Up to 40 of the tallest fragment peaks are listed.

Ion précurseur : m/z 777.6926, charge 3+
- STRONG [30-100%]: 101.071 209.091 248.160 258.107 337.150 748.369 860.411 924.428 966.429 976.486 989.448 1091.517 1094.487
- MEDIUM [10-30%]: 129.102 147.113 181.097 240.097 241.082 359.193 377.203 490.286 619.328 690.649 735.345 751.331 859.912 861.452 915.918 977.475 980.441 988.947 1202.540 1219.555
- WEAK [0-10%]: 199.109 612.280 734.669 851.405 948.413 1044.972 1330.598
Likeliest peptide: EPQEERSQQQDDIEELETK (confidence 0.98)
Modified residues: none
Elemental formula: C94H151N27O42
Monoisotopic mass: 2330.0510 Da
From protein: Serine/threonine-protein kinase WNK1 (WNK1, Q9H4A3)
Species: Homo sapiens
Order not fixed by the main ion series: E1-Q3, R6-Q9
Fragment matches: 101.071 is immonium Q; 129.102 is y1-H2O; 147.113 is y1; 199.109 is a2; 209.091 is b2-H2O; 240.097 is internal QE-H2O; 248.160 is y2; 258.107 is internal QE; 337.150 is b3-H2O; 359.193 is y3-H2O; 377.203 is y3; 490.286 is y4; 619.328 is y5; 748.369 is y6; 751.331 is b6-H2O; 851.405 is y14-NH3^2+; 859.912 is y14^2+; 861.452 is y7; 915.918 is y15-NH3^2+; 924.428 is y15^2+; 966.429 is b8-H2O; 976.486 is y8; 980.441 is y16-NH3^2+; 988.947 is y16^2+; 989.448 is y16^2+ M+1; 1091.517 is y9; 1094.487 is b9-H2O; 1202.540 is y10-NH3; 1219.555 is y10; 1330.598 is y11-NH3

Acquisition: The sample was obtained from Homo sapiens. The sample: method: Q Exactive, LC-MS/MS. Cleaved with trypsin. Peptide fragmentation: HCD.